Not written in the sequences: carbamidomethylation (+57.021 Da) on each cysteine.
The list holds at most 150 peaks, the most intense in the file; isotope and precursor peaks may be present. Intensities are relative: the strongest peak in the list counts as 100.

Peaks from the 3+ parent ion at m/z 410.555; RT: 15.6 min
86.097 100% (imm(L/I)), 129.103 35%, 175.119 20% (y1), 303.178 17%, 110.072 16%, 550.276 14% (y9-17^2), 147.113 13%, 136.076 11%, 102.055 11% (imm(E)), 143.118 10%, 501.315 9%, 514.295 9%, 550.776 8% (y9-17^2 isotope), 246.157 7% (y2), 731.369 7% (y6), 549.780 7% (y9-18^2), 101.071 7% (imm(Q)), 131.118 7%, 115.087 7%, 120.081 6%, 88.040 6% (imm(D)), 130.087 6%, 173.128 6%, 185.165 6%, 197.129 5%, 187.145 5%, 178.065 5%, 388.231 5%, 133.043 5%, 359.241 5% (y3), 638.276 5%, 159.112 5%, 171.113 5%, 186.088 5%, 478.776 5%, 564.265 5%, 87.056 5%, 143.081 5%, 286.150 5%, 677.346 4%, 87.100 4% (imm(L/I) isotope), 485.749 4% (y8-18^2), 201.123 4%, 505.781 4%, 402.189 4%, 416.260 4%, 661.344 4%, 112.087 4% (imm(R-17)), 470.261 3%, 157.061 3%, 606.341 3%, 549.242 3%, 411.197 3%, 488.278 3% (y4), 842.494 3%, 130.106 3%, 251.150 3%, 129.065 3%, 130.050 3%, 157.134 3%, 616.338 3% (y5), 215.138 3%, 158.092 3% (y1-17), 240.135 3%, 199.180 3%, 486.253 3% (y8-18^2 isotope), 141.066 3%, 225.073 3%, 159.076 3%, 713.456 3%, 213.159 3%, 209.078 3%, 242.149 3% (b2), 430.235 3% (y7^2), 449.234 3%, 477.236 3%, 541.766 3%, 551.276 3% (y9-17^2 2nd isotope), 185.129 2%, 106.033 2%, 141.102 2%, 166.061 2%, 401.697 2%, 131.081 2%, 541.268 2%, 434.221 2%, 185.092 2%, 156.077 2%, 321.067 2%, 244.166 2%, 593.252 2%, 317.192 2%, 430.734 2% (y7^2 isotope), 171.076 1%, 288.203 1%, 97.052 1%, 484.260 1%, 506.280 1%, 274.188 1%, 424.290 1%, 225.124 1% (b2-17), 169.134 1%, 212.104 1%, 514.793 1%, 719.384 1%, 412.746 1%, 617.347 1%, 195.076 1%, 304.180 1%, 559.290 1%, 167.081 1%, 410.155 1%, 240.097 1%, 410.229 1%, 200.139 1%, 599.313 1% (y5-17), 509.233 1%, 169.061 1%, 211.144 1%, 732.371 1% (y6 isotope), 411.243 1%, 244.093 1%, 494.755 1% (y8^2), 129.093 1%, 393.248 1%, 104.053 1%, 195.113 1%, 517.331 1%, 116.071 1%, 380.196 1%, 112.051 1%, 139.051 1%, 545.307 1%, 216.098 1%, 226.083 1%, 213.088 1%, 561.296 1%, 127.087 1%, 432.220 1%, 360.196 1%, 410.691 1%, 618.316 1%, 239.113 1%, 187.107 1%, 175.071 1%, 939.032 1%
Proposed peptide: LQEKDQEIAR
Probability correct: 99%
PTMs: none | Explained intensity: 37% | Bonds covered: 8 of 9 | Source protein: Ankyrin repeat protein 1 (GL50803_0016532, A0A644FAC6) | Protein's organism: Giardia intestinalis

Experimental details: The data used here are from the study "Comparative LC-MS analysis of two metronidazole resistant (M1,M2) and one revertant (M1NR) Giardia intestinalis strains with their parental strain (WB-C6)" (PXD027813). Organism: Giardia lamblia ATCC 50803. Conditions of this sample: material: trophozoite cells; medium: TYI-S-33; strain: WB-C6; genotype: parental, metronidazole sensitive. Digestion protease: trypsin. Spectra were recorded on Q Exactive Plus using HCD fragmentation.